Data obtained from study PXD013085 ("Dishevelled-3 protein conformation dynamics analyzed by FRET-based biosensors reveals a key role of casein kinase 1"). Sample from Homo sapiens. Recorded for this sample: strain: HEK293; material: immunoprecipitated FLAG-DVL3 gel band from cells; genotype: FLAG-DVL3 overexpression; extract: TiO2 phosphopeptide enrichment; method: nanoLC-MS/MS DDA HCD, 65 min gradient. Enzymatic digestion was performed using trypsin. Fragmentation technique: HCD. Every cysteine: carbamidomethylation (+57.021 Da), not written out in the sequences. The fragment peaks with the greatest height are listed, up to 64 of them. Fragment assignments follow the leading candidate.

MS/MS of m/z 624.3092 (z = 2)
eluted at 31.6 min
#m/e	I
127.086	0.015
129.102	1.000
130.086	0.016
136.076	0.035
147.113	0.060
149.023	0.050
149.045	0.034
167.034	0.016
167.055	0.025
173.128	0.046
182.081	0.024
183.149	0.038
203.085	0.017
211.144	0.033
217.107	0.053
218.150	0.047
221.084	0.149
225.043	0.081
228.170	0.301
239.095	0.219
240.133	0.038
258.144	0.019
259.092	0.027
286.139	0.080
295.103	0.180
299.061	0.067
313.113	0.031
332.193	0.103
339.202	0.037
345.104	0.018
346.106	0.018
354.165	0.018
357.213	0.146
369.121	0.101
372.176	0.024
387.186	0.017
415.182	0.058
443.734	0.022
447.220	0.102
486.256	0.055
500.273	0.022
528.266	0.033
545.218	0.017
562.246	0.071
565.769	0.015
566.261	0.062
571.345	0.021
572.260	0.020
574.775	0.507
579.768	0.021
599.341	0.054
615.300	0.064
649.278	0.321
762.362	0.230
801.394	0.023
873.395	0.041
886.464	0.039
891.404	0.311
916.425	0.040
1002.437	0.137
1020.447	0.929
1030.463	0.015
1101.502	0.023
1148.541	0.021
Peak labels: {"147.113": "y1+ +K", "218.150": "y2+ +A", "332.193": "y3+ +N", "447.220": "y4+ +D", "562.246": "y5+ +D", "649.278": "y6+ +S", "762.362": "y7+ +I", "891.404": "y8+ +E", "1020.447": "y9+ +E", "1148.541": "y10+ +K", "574.775": "y10++", "228.170": "b2+ +VK", "357.213": "b3+ +E", "486.256": "b4+ +E", "599.341": "b5+ +I", "801.394": "b7+ +SD", "916.425": "b8+ +D", "1030.463": "b9+ +N", "1101.502": "b10+ +A", "129.102": "y1-H2O+", "130.086": "y1-NH3+", "545.218": "y5-NH3+", "873.395": "y8-H2O+", "1002.437": "y9-H2O+", "565.769": "y10-H2O++", "566.261": "y10-NH3++", "211.144": "b2-NH3+", "339.202": "b3-H2O+", "571.345": "a5+", "615.300": "parent-H2O++", "240.133": "internal-KE-H2O", "258.144": "internal-KE", "259.092": "internal-EE", "345.104": "internal-DDN", "354.165": "internal-EEI-H2O", "372.176": "internal-EEI", "387.186": "internal-KEE", "500.273": "internal-KEEI"}
Peptide candidates:
  VKEEISDDNAK (confidence 0.99)
Monoisotopic mass: 1246.6041 Da
Backbone bonds with an ion: 10 of 10
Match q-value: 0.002
Protein match: Segment polarity protein dishevelled homolog DVL-3 (DVL3, Q92997)
Taxon: Homo sapiens
Observed mass: 1246.604 Da
Termini: one end was not made by the enzyme
Residues whose order the peaks leave open: none